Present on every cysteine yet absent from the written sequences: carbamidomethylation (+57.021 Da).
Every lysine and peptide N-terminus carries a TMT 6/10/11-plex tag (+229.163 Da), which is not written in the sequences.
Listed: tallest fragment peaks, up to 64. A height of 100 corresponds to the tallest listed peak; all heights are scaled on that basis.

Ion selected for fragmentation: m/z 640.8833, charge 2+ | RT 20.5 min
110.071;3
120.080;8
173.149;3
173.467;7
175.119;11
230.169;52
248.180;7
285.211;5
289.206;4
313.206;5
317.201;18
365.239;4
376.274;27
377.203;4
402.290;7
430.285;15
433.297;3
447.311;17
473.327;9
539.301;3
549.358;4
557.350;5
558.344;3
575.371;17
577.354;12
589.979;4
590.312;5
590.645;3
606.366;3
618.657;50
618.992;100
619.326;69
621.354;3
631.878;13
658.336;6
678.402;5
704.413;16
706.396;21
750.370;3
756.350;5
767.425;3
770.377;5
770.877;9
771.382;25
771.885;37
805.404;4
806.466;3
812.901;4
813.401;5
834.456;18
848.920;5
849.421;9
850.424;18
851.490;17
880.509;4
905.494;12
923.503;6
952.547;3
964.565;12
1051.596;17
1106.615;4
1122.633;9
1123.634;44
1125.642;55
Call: SLFEQAK
Conf.: 99%
Also possible: n/a
Mods: only the fixed ones | Molecular formula: C53[13C]8H99N11[15N]2O16 | Calculated monoisotopic mass: 1279.7542 Da | Share of listed intensity explained: 32% | Observed mass: 1279.752 Da | Residues the ladder does not order: none
Peak assignments:
imm(F) 120.080
cleaved tag 230.169
a1 289.206
b1 317.201
y1 376.274
a2 402.290
b2 430.285
y2 447.311
a3 549.358
y3-NH3 558.344
y3 575.371
b3 577.354
precursor-H2O²⁺ 631.878
a4 678.402
y4 704.413
b4 706.396
b5 834.456
b6 905.494
y6 964.565

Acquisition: The sample under study is from Thermochaetoides thermophila. The sample: strain: CGMCC 3.17990; material: mycelium; medium: CCM medium; time: 3 days growth; temperature: 30, 50 and 55 °C mixed in one TMT set; fraction: 10. Proteolysis: trypsin. Peptides were fragmented with HCD and the spectra were recorded on Q Exactive Plus.